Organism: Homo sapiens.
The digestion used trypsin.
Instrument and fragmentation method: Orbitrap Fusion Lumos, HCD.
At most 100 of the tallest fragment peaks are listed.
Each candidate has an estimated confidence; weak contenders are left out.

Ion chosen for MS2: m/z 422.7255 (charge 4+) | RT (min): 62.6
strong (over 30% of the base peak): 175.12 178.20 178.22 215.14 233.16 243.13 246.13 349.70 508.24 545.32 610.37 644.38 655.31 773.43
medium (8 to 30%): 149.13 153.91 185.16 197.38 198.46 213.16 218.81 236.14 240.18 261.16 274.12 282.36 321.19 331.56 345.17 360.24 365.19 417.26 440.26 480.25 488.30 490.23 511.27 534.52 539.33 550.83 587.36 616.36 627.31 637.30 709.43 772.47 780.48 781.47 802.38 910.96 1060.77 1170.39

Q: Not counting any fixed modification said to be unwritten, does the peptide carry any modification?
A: Yes, the peptide carries a diglycine remnant of ubiquitin on K11.

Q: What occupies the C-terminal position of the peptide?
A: R (arginine).

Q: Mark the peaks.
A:
  175.12 y1 +R
  417.26 y2 +K(gg)
  545.32 y3 +Q
  644.38 y4 +V
  773.43 y5 +E
  508.24 b4
  655.31 b5 +F
  802.38 b6 +F
  490.23 b4-H2O
  637.30 b5-H2O
  627.31 b10-H2O^2
  480.25 a4

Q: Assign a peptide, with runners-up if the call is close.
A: {"KTDYFFLEVQK(gg)R": "99%"}
Further peaks fit a co-eluting peptide: VLC(cam)LAVAVGHVK, 3+, precursor 422.58. Ions: b2 213.16, y4 440.26, y5 539.33, y6 610.37, y7 709.43